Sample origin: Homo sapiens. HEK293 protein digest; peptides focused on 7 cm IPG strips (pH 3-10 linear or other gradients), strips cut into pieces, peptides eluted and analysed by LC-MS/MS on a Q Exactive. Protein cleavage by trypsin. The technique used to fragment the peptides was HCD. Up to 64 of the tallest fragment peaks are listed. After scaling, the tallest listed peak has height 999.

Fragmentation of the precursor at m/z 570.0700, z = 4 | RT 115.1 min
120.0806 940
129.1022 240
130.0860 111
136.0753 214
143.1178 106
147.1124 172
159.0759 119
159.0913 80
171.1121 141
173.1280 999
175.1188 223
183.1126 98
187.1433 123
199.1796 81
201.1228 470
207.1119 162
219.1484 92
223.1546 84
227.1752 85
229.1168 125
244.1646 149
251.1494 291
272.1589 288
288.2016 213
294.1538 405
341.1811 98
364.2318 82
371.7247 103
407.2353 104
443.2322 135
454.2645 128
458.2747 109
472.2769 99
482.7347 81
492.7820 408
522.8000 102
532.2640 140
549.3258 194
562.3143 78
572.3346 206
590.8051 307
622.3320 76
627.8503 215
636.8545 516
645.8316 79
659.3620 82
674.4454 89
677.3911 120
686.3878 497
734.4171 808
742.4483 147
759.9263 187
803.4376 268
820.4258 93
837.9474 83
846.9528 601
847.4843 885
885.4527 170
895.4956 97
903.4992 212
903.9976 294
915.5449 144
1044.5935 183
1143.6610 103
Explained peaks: y(1) +K 147.1124, y(7) 915.5449, y(7)^2+ 458.2747, y(8) +E 1044.5935, y(8)^2+ 522.8000, y(9) +V 1143.6610, y(9)^2+ 572.3346, y(10)^2+ +E 636.8545, y(11)^2+ +V 686.3878, y(12)^2+ +F 759.9263, y(13)^2+ +S 803.4376, y(14)^2+ +S 846.9528, y(15)^2+ +L 903.4992, y(17)^3+ +GL 659.3620, b(2) +SL 201.1228, b(5) +TGL 472.2769, y(1)-H2O 129.1022, y(1)-NH3 130.0860, y(10)-H2O^2+ 627.8503, y(11)-H2O^2+ 677.3911, y(14)-H2O^2+ 837.9474, b(2)-H2O 183.1126, b(4)-H2O 341.1811, b(5)-H2O 454.2645, a(2) 173.1280, int GL-CO 143.1178, int TG 159.0759, int GL 171.1121, int LL-CO 199.1796, int LL 227.1752, int VE 229.1168, int LTG 272.1589, immonium F 120.0806, y(15)^2+ 13C 903.9976
Likeliest peptide: SLTGLLSSFVEVESIKRHFK
Confidence: 99%
Molecular formula: C104H169N27O30 | Protein: E3 ubiquitin-protein ligase UBR4 (UBR4, Q5T4S7) | Organism: Homo sapiens | Neutral mass: 2276.251 Da